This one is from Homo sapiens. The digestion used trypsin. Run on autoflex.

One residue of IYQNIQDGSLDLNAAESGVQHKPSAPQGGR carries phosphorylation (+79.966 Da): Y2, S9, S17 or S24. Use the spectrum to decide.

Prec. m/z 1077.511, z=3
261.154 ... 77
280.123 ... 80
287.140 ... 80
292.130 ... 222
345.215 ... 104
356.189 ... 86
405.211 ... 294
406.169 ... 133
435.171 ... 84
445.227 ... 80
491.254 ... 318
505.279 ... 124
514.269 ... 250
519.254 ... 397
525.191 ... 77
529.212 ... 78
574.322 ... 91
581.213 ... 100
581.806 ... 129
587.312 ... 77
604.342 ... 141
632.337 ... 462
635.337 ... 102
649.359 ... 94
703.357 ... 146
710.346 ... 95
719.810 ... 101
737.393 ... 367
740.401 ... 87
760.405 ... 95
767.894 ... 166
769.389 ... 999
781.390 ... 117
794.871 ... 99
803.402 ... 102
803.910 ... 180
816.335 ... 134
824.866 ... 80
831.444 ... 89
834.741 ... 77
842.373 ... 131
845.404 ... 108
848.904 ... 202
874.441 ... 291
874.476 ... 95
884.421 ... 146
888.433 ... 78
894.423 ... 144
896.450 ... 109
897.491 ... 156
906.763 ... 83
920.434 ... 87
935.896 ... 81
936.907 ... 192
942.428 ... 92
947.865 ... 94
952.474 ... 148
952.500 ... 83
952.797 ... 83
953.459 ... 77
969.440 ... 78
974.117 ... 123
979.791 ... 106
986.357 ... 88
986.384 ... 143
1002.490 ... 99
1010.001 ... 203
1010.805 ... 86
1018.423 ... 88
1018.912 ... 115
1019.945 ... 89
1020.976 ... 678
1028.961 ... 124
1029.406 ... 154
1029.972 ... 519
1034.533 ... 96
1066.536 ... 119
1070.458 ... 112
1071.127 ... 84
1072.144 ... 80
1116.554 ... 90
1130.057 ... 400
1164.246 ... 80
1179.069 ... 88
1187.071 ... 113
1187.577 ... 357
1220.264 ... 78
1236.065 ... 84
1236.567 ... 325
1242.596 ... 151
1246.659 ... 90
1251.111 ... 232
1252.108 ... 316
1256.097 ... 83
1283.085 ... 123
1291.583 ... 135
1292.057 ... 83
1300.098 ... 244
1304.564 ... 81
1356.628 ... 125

Modified at S9: IYQNIQDGS[Phospho]LDLNAAESGVQHKPSAPQGGR. The site that agrees with b3 at 405.211, b4 at 519.254 and b5 at 632.337 is S9 and not Y2. ion(s): y14(2+) at 703.357, y15(2+) at 767.894 and y20(2+) at 1010.001 | fits: S9 | does not fit: S17. Ion evidence (y15(2+) at 767.894, y8 at 769.389 and y20(2+) at 1010.001) fits S9, not S24.

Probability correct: 99%
Interpreted peaks: 514.27 is y5 | 769.39 is y8 | 897.49 is y9 | 1034.53 is y10 | 581.81 is y11(2+) | 703.36 is y14(2+) | 767.89 is y15(2+) | 803.40 is y16(2+) | 952.50 is y19(2+) | 1010.00 is y20(2+) | 1066.54 is y21(2+) | 1236.07 is y24(2+) | 1300.10 is y25(2+) | 1356.63 is y26(2+) | 405.21 is b3 | 519.25 is b4 | 632.34 is b5 | 760.41 is b6 | 1187.07 is y24-98(2+) | 1251.11 is y25-98(2+) | 1291.58 is y25-17(2+) | 604.34 is a5 | 356.19 is int(QNI) | 406.17 is int(YQN) | 803.91 is y16(2+) 13C